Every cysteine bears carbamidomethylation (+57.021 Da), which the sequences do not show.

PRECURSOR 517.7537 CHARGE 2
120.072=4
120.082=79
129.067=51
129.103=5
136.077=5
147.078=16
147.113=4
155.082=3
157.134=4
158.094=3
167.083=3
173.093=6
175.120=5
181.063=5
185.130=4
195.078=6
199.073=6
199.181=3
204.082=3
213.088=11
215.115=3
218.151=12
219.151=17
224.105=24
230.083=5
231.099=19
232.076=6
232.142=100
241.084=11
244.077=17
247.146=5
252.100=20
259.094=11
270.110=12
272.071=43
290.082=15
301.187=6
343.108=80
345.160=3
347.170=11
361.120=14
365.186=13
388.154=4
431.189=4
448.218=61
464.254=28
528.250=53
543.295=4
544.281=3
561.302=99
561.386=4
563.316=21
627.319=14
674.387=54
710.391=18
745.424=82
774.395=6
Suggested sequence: ECALLTDGR
Probability correct: 99%
PTMs: only the fixed ones; Formula: C41H71N13O16S; Calculated monoisotopic mass: 1033.4862 Da; Share of listed intensity explained: 53%; Backbone bonds with an ion: 7 of 8; Order taken from the database: E1-C2
Fragment assignments: y1 175.120, y2 232.142, y3 347.170, y4 448.218, y5 561.302, y6 674.387, y7 745.424, b2 290.082, b3 361.120, y1-NH3 158.094, y2-NH3 215.115, y4-NH3 431.189, y5-H2O 543.295, y5-NH3 544.281, b2-H2O 272.071, b3-H2O 343.108, int(AL-CO) 157.134, int(AL) 185.130, int(CA-CO) 204.082, int(CA) 232.076, int(CAL) 345.160

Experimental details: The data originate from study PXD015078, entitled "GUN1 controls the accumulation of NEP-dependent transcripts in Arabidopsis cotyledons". The sample under study is from Arabidopsis thaliana. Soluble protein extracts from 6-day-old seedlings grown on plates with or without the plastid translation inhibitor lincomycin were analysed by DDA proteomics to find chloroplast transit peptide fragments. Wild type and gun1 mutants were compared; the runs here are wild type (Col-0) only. Recorded for this sample: strain: Col-0; genotype: wild type; material: seedlings (cotyledons); treatment: lincomycin; time: 6 days after sowing; extract: soluble protein fraction. The enzyme used for digestion was trypsin. Spectrometer: Q Exactive.